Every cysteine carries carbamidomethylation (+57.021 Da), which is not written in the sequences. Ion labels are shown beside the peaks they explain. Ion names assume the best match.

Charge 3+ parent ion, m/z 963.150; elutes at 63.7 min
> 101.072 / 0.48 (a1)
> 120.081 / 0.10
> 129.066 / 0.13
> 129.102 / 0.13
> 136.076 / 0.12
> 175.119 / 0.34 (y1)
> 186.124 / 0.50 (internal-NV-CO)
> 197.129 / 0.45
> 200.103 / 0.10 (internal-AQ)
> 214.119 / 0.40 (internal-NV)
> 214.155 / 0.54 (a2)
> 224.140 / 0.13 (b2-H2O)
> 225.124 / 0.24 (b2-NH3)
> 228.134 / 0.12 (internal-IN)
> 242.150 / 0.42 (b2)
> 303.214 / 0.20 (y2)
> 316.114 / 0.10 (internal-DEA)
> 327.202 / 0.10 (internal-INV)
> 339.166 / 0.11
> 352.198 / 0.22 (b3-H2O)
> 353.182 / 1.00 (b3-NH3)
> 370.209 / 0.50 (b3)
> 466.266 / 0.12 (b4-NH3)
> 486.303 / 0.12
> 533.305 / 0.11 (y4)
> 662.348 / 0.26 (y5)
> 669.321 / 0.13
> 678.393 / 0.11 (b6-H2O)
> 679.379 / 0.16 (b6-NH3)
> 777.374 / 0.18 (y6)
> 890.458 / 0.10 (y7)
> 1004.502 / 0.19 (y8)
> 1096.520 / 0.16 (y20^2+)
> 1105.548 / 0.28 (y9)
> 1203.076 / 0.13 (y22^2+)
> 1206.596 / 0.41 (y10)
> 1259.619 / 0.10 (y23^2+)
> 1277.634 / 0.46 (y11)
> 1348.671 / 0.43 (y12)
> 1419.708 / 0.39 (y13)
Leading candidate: QLQINVDEAQDTLAAATTNLDETEKR (confidence 99%)
PTMs: none
Chemical formula: C119H199N35O48
Monoisotopic mass: 2886.4207 Da
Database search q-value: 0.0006
Measured neutral mass: 2886.428 Da
Stretches of unproven order: Q1-L2, N5-V6, D7-L13, T23-E24

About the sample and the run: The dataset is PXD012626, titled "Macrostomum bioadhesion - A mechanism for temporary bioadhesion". Biological source: Macrostomum lignano. Sample details: strain: DV1. enzyme=trypsin. Instrument and fragmentation method: Q Exactive, HCD.